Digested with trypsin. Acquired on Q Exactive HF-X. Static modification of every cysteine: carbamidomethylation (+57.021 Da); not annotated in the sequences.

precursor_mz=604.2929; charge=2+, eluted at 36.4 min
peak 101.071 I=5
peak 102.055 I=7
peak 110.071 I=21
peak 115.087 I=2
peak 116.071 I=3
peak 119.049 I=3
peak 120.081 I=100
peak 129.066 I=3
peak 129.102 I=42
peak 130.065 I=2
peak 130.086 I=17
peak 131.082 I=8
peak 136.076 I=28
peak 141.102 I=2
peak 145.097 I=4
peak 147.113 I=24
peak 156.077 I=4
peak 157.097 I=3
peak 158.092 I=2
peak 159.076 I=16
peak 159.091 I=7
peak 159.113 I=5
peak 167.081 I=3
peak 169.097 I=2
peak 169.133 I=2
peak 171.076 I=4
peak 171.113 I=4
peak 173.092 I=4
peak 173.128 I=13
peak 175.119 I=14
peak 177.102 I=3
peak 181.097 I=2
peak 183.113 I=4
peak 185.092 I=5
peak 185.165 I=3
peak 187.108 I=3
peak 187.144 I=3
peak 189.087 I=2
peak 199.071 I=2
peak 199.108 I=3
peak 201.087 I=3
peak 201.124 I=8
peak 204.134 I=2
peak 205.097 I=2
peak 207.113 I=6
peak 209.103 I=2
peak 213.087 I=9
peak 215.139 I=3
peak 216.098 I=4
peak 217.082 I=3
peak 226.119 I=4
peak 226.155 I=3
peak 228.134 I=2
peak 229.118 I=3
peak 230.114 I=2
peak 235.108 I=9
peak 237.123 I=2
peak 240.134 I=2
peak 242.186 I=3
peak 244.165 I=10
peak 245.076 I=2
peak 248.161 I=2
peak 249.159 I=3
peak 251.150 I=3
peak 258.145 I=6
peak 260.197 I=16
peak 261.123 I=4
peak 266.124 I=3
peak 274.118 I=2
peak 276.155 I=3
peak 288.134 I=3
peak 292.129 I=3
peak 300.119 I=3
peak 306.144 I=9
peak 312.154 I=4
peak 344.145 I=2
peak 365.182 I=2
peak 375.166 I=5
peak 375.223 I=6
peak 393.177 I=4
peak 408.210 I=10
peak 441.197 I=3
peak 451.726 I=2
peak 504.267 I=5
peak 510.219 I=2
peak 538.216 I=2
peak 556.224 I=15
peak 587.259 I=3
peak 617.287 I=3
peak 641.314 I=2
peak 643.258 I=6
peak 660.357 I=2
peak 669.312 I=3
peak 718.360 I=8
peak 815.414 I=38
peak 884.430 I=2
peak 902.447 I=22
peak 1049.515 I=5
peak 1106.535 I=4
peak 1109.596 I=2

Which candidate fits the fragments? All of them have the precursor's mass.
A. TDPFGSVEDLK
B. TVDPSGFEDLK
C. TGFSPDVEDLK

C

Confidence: firm
What each peak is: imm(E) at 102.055, imm(F) at 120.081, y1-H2O at 129.102, y1-NH3 at 130.086, a2 at 131.082, y1 at 147.113, int. SP-CO at 157.097, b2 at 159.076, int. SP-H2O at 167.081, int. GF-CO at 177.102, int. SP at 185.092, int. VE-CO at 201.124, int. GF at 205.097, int. FS-CO at 207.113, int. PD at 213.087, int. ED-CO at 217.082, int. VE at 229.118, int. FS at 235.108, y2-H2O at 242.186, int. ED at 245.076, y2 at 260.197, int. GFS-H2O at 274.118, b3-H2O at 288.134, int. GFS at 292.129, int. SPD at 300.119, b3 at 306.144, int. PDV at 312.154, int. DVE at 344.145, a4 at 365.182, b4-H2O at 375.166, y3 at 375.223, b4 at 393.177, y7++ at 408.210, int. PDVE at 441.197, y8++ at 451.726, y4 at 504.267, int. PDVED at 556.224, int. PDVEDL at 669.312, y6 at 718.360, y7 at 815.414, y8-H2O at 884.430, y8 at 902.447, y9 at 1049.515, y10 at 1106.535